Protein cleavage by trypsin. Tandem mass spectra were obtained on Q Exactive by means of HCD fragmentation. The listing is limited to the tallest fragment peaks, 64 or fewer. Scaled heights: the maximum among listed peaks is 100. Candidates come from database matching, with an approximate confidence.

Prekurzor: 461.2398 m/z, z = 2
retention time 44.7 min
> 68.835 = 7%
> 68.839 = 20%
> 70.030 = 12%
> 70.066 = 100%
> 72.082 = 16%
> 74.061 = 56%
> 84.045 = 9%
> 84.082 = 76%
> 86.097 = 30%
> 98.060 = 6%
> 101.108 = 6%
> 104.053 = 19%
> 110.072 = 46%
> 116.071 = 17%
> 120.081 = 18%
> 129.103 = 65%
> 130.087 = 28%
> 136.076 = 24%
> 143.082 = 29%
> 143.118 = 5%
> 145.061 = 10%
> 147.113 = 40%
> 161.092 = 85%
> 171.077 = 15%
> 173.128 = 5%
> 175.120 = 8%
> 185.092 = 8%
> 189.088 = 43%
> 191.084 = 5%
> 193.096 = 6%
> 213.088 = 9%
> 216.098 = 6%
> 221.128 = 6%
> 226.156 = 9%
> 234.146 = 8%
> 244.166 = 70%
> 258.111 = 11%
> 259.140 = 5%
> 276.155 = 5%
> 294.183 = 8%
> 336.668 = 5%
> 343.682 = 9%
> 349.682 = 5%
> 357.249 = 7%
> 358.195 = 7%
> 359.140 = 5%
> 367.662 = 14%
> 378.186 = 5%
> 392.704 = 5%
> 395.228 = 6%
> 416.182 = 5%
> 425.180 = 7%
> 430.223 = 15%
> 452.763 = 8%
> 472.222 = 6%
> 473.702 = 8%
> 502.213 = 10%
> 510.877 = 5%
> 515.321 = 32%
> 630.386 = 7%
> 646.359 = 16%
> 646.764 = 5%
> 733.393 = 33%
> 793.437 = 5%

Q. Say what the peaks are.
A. 147.113 -> y1 +K; 244.166 -> y2 +P; 357.249 -> y3 +L; 515.321 -> y5 +GT; 646.359 -> y6 +M; 733.393 -> y7 +S; 189.088 -> b2 +TS; 129.103 -> y1-H2O; 130.087 -> y1-NH3; 226.156 -> y2-H2O; 358.195 -> y7-H2O(2+); 171.077 -> b2-H2O; 258.111 -> b3-H2O; 74.061 -> a1; 161.092 -> a2; 70.066 -> immonium P; 84.082 -> immonium K-NH3; 86.097 -> immonium L/I; 101.108 -> immonium K; 104.053 -> immonium M

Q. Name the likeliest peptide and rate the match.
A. TSSMGTLPK (confidence 99%)